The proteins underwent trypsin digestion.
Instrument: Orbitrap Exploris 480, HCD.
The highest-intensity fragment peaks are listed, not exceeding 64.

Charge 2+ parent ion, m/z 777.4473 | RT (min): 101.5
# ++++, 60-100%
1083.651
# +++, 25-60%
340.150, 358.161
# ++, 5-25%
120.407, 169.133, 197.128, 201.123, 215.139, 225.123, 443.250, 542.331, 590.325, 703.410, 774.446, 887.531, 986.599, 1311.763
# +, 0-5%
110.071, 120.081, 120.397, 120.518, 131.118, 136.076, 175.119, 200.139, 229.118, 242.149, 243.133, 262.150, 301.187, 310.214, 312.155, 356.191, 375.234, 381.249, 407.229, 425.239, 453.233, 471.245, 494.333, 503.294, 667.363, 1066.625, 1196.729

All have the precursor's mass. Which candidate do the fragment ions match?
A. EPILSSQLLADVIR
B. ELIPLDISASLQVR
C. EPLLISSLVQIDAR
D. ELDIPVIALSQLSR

Answer: D

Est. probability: 99%
Peak labels:
169.133,internal PV-CO
175.119,y1
197.128,internal PV
201.123,internal LS
215.139,a2
225.123,b2-H2O
229.118,internal LD
242.149,internal QL
243.133,b2
262.150,y2
310.214,internal IPV
340.150,b3-H2O
358.161,b3
375.234,y3
381.249,internal PVIA
425.239,internal DIPV
443.250,a4
453.233,b4-H2O
471.245,b4
494.333,internal PVIAL
503.294,y4
542.331,y10++
590.325,y5
667.363,b6
703.410,y6
774.446,y7
887.531,y8
986.599,y9
1066.625,y10-NH3
1083.651,y10
1196.729,y11
1311.763,y12